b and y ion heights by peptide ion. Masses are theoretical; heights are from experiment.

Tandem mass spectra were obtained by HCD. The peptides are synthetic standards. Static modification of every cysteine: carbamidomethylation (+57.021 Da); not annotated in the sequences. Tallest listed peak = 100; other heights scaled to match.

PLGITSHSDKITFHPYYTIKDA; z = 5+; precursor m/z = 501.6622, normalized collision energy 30
205.082 52.0 (y2)
211.144 71.0 (b2)
268.166 36.0 (b3)
333.177 100.0 (y3)
353.698 12.0 (b7^2+)
381.250 20.0 (b4)
397.214 5.0 (b8^2+)
446.261 39.0 (y4)
454.727 13.0 (b9^2+)
485.748 87.0 (y8^2+)
512.272 81.0 (b14^3+)
518.775 41.0 (b10^2+)
544.623 26.0 (b15^3+)
547.309 50.0 (y5)
554.277 15.0 (y9^2+)
598.977 20.0 (b16^3+)
600.305 10.0 (y15^3+)
627.811 8.0 (y10^2+)
645.992 13.0 (y16^3+)
678.335 41.0 (y11^2+)
706.388 12.0 (b7)
708.685 37.0 (y18^3+)
710.372 79.0 (y6)
765.387 26.0 (y20^3+)
767.904 18.0 (b14^2+)
873.435 18.0 (y7)
970.488 30.0 (y8)

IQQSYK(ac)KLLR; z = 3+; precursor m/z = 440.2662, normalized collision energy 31
175.119 53.0 (y1)
242.150 27.0 (b2)
265.195 4.0 (y4^2+)
288.203 40.0 (y2)
350.247 33.0 (y5^2+)
370.208 4.0 (b3)
401.287 74.0 (y3)
431.779 34.0 (y6^2+)
475.295 64.0 (y7^2+)
529.382 100.0 (y4)
539.324 26.0 (y8^2+)
603.354 20.0 (y9^2+)
699.488 61.0 (y5)
862.551 41.0 (y6)
949.583 72.0 (y7)
1077.641 2.0 (y8)

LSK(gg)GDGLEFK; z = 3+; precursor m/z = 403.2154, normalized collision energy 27
147.113 32.0 (y1)
201.123 20.0 (b2)
222.134 3.0 (b3^2+)
268.658 6.0 (y4^2+)
294.181 71.0 (y2)
308.158 4.0 (b5^2+)
423.224 45.0 (y3)
443.261 2.0 (b3)
500.283 3.0 (b4)
504.261 23.0 (y8^2+)
536.308 13.0 (y4)
547.777 40.0 (y9^2+)
593.329 47.0 (y5)
615.310 10.0 (b5)
672.331 12.0 (b6)
708.356 15.0 (y6)
765.378 100.0 (y7)
785.415 2.0 (b7)

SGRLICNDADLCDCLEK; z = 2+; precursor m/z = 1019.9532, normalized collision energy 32
147.113 24.0 (y1)
276.155 25.0 (y2)
301.162 10.0 (b3)
389.239 16.0 (y3)
414.246 8.0 (b4)
458.719 4.0 (b8^2+)
527.330 28.0 (b5)
549.270 29.0 (y4)
551.751 19.0 (b10^2+)
608.293 7.0 (b11^2+)
664.297 16.0 (y5)
687.361 11.0 (b6)
745.822 5.0 (b13^2+)
801.404 6.0 (b7)
824.328 15.0 (y6)
916.431 52.0 (b8)
937.412 22.0 (y7)
987.468 14.0 (b9)
1052.439 4.0 (y8)
1102.495 100.0 (b10)
1123.476 13.0 (y9)
1215.579 40.0 (b11)
1352.546 4.0 (y11)
1375.609 10.0 (b12)
1490.636 49.0 (b13)
1512.576 8.0 (y12)
1650.667 13.0 (b14)
1763.751 5.0 (b15)
1892.794 8.0 (b16)